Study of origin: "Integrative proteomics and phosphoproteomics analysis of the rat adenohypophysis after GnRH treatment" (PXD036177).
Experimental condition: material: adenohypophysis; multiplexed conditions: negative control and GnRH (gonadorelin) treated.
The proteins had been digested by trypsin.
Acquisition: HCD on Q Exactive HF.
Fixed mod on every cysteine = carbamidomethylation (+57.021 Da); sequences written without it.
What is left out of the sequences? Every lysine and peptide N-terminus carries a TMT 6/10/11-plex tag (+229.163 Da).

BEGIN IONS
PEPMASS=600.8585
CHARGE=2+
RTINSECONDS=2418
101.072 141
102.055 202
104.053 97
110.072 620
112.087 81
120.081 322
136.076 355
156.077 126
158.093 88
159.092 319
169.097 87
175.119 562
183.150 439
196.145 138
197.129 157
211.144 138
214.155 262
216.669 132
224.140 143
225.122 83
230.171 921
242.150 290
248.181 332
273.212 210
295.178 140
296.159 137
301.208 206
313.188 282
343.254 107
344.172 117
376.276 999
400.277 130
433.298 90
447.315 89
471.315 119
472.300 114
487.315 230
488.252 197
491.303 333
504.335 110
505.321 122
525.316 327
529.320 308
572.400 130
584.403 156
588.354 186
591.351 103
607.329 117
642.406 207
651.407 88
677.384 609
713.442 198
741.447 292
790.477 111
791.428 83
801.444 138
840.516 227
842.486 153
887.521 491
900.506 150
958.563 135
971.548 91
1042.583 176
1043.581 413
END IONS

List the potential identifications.
AVGLGNVWR, probability 99%

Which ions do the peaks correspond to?
175.12 y1+ | 801.44 y7+ | 900.51 y8+ | 301.21 b1+ | 400.28 b2+ | 741.45 b6+ | 840.52 b7+ | 158.09 y1-NH3+ | 344.17 y2-NH3+ | 273.21 a1+ | 112.09 imm(R-NH3) | 159.09 imm(W) | 230.17 intact tag